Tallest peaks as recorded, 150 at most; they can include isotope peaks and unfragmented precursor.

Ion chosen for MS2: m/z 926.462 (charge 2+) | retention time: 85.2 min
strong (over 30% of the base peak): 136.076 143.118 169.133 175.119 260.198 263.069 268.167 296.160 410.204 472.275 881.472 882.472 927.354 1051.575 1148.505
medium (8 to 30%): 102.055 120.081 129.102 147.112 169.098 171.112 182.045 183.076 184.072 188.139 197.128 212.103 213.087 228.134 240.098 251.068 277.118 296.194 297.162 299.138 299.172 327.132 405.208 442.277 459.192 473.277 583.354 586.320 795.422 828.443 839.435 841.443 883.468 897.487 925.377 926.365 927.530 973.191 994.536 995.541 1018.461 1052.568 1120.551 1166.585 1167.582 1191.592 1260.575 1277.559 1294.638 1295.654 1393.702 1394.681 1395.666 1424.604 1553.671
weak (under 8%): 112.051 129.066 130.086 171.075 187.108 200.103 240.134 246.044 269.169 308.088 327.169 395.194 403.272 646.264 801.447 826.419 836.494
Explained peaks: y11 1051.575; b2 263.069; y1 175.119; y10 994.536; y13 1294.638; y12 1166.585; y10 isotope 995.541; imm(F) 120.081; y4 442.277; y14 1393.702; y16++ 795.422; b4 459.192; y9 897.487; y12 isotope 1167.582; b4-CH4SO 395.194
Peptide call: DM[+15.9949]PVVQDGPPPGGFPAVR (confidence 0.90)
Modified residues: oxidation on M2
Formula: C82H126N22O25S
Cleavages seen: 9 of 17
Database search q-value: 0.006
Protein: NADH dehydrogenase [ubiquinone] 1 alpha subcomplex subunit 13 (D9Q98_005574, A0A9D4TM68)
Protein positions: 17-34
Precursor neutral mass: 1850.909 Da
Order taken from the database: D1-M2, P3-V4, P10-F14, P15-V17

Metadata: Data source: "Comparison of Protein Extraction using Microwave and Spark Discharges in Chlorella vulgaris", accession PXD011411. The sample material stems from Chlorella vulgaris. Peptides were generated by digestion with trypsin. Measured on Q Exactive (HCD).